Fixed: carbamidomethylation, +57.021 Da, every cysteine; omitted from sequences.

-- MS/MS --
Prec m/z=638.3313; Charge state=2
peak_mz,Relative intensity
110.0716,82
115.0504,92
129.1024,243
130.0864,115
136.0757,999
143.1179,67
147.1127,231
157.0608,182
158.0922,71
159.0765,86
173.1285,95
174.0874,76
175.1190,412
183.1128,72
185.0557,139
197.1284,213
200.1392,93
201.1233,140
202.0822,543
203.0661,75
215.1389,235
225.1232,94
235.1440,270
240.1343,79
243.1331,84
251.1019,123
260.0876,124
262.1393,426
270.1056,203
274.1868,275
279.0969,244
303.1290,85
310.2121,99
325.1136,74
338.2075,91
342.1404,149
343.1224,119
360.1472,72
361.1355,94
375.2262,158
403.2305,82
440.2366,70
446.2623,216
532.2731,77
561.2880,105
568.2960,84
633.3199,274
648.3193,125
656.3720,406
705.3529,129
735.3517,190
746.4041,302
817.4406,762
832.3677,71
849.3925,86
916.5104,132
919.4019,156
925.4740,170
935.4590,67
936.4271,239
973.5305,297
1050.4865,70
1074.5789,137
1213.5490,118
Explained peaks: 175.1190 (y1), 274.1868 (y2), 403.2305 (y3), 532.2731 (y4), 633.3199 (y5), 746.4041 (y6), 817.4406 (y7), 916.5104 (y8), 973.5305 (y9), 1074.5789 (y10), 202.0822 (b2), 303.1290 (b3), 360.1472 (b4), 158.0922 (y1-NH3), 185.0557 (b2-NH3), 342.1404 (b4-H2O), 343.1224 (b4-NH3), 174.0874 (a2)
Peptide matches: {"SNTGVALTEEVR": "99%"}
Mods: none; Calculated mass: 1274.6466 Da; Error: +1.1 ppm; Bond coverage: 10 of 11; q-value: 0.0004; Neutral mass: 1274.648 Da; Order taken from the database: S1-N2

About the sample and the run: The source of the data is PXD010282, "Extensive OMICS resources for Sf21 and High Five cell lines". Species in the dataset: Spodoptera frugiperda and Trichoplusia ni. Experimental condition: strain: Sf21; material: cells; extract: tryptic peptides, high pH reversed-phase prefractionated; method: MaxQuant Andromeda peak list, HCD FTMS. Digestion enzyme: trypsin. These are deconvoluted peaks, so an ion of higher charge, the precursor included, can appear at its 1+ m/z.